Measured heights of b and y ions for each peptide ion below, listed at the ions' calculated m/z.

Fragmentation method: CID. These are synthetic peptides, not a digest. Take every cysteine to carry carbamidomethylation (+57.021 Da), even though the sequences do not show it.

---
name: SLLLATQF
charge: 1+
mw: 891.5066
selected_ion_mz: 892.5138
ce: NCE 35
productMz: [294.145, 314.207, 395.193, 427.292, 466.230, 498.329, 579.314, 599.376, 692.398, 727.435]
rel_int: [2, 6, 8, 10, 10, 34, 20, 49, 31, 100]
ann: ["y2", "b3", "y3", "b4", "y4", "b5", "y5", "b6", "y6", "b7"]

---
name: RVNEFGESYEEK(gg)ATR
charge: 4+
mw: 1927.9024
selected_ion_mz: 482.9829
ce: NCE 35
productMz: [250.135, 256.177, 276.167, 295.174, 323.669, 347.204, 352.180, 359.696, 366.512, 370.220, 409.526, 416.701, 424.217, 428.534, 460.217, 477.556, 499.262, 505.749, 520.571, 528.243, 549.265, 551.922, 558.585, 585.604, 589.342, 591.608, 606.270, 613.786, 642.297, 646.331, 670.791, 703.352, 715.831]
rel_int: [3, 2, 2, 3, 17, 5, 9, 2, 2, 4, 4, 8, 4, 25, 5, 1, 61, 12, 1, 4, 25, 4, 9, 2, 2, 1, 4, 18, 100, 10, 3, 3, 11]
ann: ["b4++", "b2", "y2", "y4++", "b5++", "y3", "b6++", "y5++", "y8+++", "b3", "y9+++", "b7++", "y6++", "y10+++", "b8++", "y11+++", "b4", "y7++", "y12+++", "b12+++", "y8++", "b13+++", "y13+++", "b14+++", "y4", "y14+++", "b10++", "y9++", "y10++", "b5", "b11++", "b6", "y11++"]

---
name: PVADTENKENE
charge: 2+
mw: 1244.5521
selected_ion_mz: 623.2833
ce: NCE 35
productMz: [197.128, 262.103, 268.166, 317.146, 381.667, 383.193, 391.146, 428.214, 484.240, 489.704, 492.735, 519.241, 525.223, 549.757, 574.757, 633.284, 727.326, 762.326, 855.421, 863.374, 978.401, 984.463, 1049.438, 1098.506, 1148.507]
rel_int: [13, 8, 14, 8, 3, 28, 4, 5, 24, 1, 13, 17, 16, 100, 66, 14, 21, 18, 20, 46, 29, 26, 72, 12, 7]
ann: ["b2", "y2", "b3", "y5++", "y6++", "b4", "y3", "b8++", "b5", "y8++", "b9++", "y4", "y9++", "b10++", "y10++", "y5", "b7", "y6", "b8", "y7", "y8", "b9", "y9", "b10", "y10"]

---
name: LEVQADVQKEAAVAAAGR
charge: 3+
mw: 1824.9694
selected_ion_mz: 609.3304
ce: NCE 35
productMz: [175.119, 232.140, 243.134, 272.664, 303.178, 342.202, 343.701, 374.215, 445.252, 470.261, 472.270, 506.277, 536.299, 541.298, 544.320, 570.798, 585.833, 615.357, 641.836, 643.347, 656.325, 678.865, 686.394, 691.370, 726.888, 742.894, 755.393, 762.407, 792.429, 797.925, 815.437, 826.436, 856.950, 883.452, 943.532, 1011.547, 1071.591, 1282.664]
rel_int: [1, 12, 12, 3, 29, 5, 2, 80, 97, 4, 6, 2, 5, 7, 53, 17, 18, 24, 47, 13, 12, 16, 12, 100, 90, 16, 7, 50, 67, 45, 3, 5, 5, 8, 1, 1, 1, 4]
ann: ["y1", "y2", "b2", "y6++", "y3", "b3", "y8++", "y4", "y5", "b4", "y10++", "b9++", "y11++", "b5", "y6", "b10++", "y12++", "y7", "b12++", "y13++", "b6", "y14++", "y8", "b13++", "b14++", "y15++", "b7", "b15++", "y16++", "b16++", "y9", "b17++", "y17++", "b8", "y10", "b9", "y11", "b12"]

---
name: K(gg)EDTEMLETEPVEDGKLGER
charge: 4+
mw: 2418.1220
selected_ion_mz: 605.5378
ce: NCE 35
productMz: [244.111, 330.195, 359.156, 361.183, 367.196, 372.188, 387.709, 410.210, 424.676, 443.893, 452.230, 474.267, 481.218, 487.215, 501.764, 524.602, 545.740, 550.291, 568.282, 588.262, 596.264, 614.812, 644.979, 649.295, 659.383, 660.785, 665.336, 683.321, 686.989, 709.311, 717.305, 726.335, 729.857, 774.410, 786.399, 848.345, 851.919, 880.880, 961.430, 1090.472]
rel_int: [1, 9, 2, 4, 5, 3, 5, 2, 10, 8, 3, 8, 47, 8, 2, 22, 41, 100, 19, 5, 46, 10, 1, 1, 2, 49, 92, 2, 1, 1, 20, 3, 55, 3, 14, 33, 4, 1, 10, 3]
ann: ["b3++", "y6++", "b5++", "y3", "y10+++", "b2", "y7++", "y11+++", "b6++", "y12+++", "y8++", "y4", "b7++", "b3", "y9++", "y14+++", "b8++", "y10++", "y15+++", "b4", "b9++", "y11++", "y17+++", "b16+++", "y6", "b10++", "y12++", "y18+++", "b17+++", "b11++", "b5", "y19+++", "y13++", "y7", "y14++", "b6", "y15++", "b14++", "b7", "b8"]

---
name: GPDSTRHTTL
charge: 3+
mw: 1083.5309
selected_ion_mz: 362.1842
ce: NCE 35
productMz: [132.102, 155.081, 233.150, 270.108, 334.197, 357.140, 376.178, 408.222, 426.702, 458.188, 465.736, 471.256, 477.225, 514.262]
rel_int: [9, 10, 4, 4, 2, 1, 5, 15, 8, 1, 100, 3, 31, 5]
ann: ["y1", "b2", "y2", "b3", "y3", "b4", "b7++", "y7++", "b8++", "b5", "y8++", "y4", "b9++", "y9++"]

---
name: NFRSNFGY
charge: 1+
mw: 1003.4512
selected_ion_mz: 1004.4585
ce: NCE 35
productMz: [386.171, 418.220, 505.252, 587.246, 619.295, 743.347, 766.363, 823.385, 890.416]
rel_int: [2, 28, 13, 4, 15, 33, 20, 100, 22]
ann: ["y3", "b3", "b4", "y5", "b5", "y6", "b6", "b7", "y7"]

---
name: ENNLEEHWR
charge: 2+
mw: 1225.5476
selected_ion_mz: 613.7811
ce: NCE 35
productMz: [175.119, 244.093, 314.154, 358.136, 361.198, 378.675, 433.686, 435.217, 471.220, 492.238, 498.257, 549.260, 600.262, 627.300, 729.305, 756.342, 866.364, 869.426, 983.469, 1052.443, 1097.512]
rel_int: [5, 11, 2, 16, 56, 1, 2, 7, 10, 30, 57, 32, 5, 56, 3, 100, 23, 30, 16, 15, 2]
ann: ["y1", "b2", "y4++", "b3", "y2", "y5++", "b7++", "y6++", "b4", "y7++", "y3", "y8++", "b5", "y4", "b6", "y5", "b7", "y6", "y7", "b8", "y8"]

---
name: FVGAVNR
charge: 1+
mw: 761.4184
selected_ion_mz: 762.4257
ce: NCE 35
productMz: [247.144, 289.162, 304.166, 375.203, 388.230, 459.267, 474.271, 516.289, 588.314, 615.357]
rel_int: [15, 16, 63, 100, 9, 21, 50, 44, 22, 23]
ann: ["b2", "y2", "b3", "b4", "y3", "y4", "b5", "y5", "b6", "y6"]

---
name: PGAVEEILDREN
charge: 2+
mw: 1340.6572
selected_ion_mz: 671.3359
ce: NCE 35
productMz: [226.119, 262.103, 325.187, 418.204, 454.230, 533.231, 540.788, 558.780, 583.272, 594.299, 605.309, 622.810, 646.315, 696.356, 759.400, 809.440, 888.442, 924.467, 1017.485, 1080.568, 1116.553, 1187.590, 1209.611, 1244.612]
rel_int: [27, 2, 26, 37, 27, 52, 38, 2, 31, 2, 100, 5, 74, 30, 58, 28, 60, 33, 83, 15, 22, 10, 7, 11]
ann: ["b3", "y2", "b4", "y3", "b5", "y4", "b10++", "y9++", "b6", "y10++", "b11++", "y11++", "y5", "b7", "y6", "b8", "y7", "b9", "y8", "b10", "y9", "y10", "b11", "y11"]